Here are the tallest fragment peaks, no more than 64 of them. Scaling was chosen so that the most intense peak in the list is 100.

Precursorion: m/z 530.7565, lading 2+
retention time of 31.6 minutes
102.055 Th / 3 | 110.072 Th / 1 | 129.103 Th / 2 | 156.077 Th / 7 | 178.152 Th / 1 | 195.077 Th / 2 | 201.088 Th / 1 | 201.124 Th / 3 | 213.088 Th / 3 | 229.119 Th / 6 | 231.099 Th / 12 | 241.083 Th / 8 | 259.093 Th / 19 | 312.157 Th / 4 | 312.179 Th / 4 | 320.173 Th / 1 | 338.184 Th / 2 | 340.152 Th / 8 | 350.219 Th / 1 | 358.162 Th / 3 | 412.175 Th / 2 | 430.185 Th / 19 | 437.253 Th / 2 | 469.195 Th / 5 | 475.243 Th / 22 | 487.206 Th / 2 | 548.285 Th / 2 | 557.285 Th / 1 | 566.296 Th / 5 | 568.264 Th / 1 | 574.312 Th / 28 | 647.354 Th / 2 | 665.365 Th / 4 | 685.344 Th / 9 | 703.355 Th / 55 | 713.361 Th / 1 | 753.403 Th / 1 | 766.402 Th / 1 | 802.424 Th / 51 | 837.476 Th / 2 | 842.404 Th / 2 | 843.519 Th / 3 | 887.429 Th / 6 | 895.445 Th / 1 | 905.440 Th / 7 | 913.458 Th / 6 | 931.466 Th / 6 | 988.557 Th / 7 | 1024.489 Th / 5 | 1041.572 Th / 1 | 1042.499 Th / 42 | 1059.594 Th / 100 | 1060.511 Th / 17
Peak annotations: a1+ at 102.06, immonium H at 110.07, y1+ at 156.08, internal EV-CO at 201.12, internal EV at 229.12, a2+ at 231.10, b2-H2O+ at 241.08, b2+ at 259.09, y2+ at 312.18, internal YR at 320.17, b3-H2O+ at 340.15, b3+ at 358.16, b4-H2O+ at 469.20, y3+ at 475.24, b4+ at 487.21, internal EVYR at 548.29, y4-NH3+ at 557.29, b5-H2O+ at 568.26, y4+ at 574.31, y5-H2O+ at 685.34, y5+ at 703.36, y6+ at 802.42, b7-H2O+ at 887.43, b7+ at 905.44, y7-H2O+ at 913.46, y7+ at 931.47, prec+ at 1060.51
Candidate sequences:
1. EEVEVYRH, 0.99
Modifications: none; Elemental formula: C46H69N13O16; Monoisotopic mass: 1059.4985 Da; Precursor mass error: -0.1 ppm; Share of listed intensity explained: 58%; Bonds covered: 7 of 7; From protein: Transmembrane protein 201 (TMEM201, Q5SNT2); Taxon: Homo sapiens; Order not fixed by the main ion series: none

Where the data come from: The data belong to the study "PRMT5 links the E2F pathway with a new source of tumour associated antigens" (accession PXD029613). The material is from Homo sapiens. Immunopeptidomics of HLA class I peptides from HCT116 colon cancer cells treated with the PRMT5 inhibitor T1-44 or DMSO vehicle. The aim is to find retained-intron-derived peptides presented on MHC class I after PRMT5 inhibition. No protease was added before measurement. The instrument used was Orbitrap Fusion Lumos.